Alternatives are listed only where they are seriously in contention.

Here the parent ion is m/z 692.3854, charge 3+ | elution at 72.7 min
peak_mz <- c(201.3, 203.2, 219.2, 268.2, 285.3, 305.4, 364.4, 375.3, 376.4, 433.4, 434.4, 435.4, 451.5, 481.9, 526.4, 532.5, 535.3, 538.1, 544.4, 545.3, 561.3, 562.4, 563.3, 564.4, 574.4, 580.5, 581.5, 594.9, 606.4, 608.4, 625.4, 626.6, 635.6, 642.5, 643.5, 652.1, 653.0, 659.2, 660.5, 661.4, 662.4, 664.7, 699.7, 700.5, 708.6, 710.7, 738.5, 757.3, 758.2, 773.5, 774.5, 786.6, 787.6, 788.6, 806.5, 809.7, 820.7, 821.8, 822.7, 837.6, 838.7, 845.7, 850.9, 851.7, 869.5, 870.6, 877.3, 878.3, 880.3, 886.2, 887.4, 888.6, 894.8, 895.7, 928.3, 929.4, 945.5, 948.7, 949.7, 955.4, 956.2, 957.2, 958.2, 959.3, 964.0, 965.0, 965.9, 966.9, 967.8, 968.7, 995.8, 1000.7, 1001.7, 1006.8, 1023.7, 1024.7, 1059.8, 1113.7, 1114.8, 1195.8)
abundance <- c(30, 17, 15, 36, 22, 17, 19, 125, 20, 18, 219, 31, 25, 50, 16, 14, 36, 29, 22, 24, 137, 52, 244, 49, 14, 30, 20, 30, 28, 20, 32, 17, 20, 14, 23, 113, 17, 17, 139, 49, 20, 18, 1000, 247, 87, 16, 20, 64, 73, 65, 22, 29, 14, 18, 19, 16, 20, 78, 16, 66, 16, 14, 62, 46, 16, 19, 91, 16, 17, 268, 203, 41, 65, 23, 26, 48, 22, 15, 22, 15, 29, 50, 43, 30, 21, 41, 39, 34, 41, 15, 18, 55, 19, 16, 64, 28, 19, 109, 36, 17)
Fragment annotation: 375.3 = y(3)+ +SLR | 561.3 = y(5)+ +GE | 660.5 = y(6)+ +V | 773.5 = y(7)+ +L | 1000.7 = y(9)+ +IN | 1113.7 = y(10)+ +L | 635.6 = y(11)++ +R | 699.7 = y(12)++ +Q | 434.4 = b(1)+ +(itraq8)-E | 563.3 = b(2)+ +E | 594.9 = b(7)++ | 652.1 = b(8)++ +N | 708.6 = b(9)++ +L | 786.6 = b(11)++ +VG | 545.3 = b(2)-H2O+ | 945.5 = b(5)-NH3+ | 535.3 = a(2)+ | 376.4 = y(3)+ iso1 | 562.4 = y(5)+ iso1 | 564.4 = b(2)+ iso1 | 661.4 = y(6)+ iso1 | 774.5 = y(7)+ iso1 | 1001.7 = y(9)+ iso1 | 1114.8 = y(10)+ iso1
Possible sequences:
1) (itraq8)-EEDQRLINLVGESLR | high, 99%
Modified residues: an iTRAQ 8-plex tag on the N-terminus
Molecular formula: C81[13C]7H151N26[15N]O30
Calculated mass: 2074.1325 Da
Mass error: +0.9 ppm
Share of listed intensity explained: 49%
Bond coverage: 12 of 14
Neutral mass: 2074.134 Da
Residues whose order the peaks leave open: S13-R15

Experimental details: The sample was obtained from Rattus rattus. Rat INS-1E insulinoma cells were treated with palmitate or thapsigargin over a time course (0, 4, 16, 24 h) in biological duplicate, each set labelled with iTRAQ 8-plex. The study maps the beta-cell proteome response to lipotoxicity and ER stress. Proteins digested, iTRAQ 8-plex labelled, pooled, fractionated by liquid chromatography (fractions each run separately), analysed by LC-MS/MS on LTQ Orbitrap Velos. Sample conditions: material: INS-1E insulinoma cells; strain: INS-1E. Digest: trypsin. Fragmentation: CID; instrument: LTQ Orbitrap Velos. Fragment tolerance: 0.5 m/z.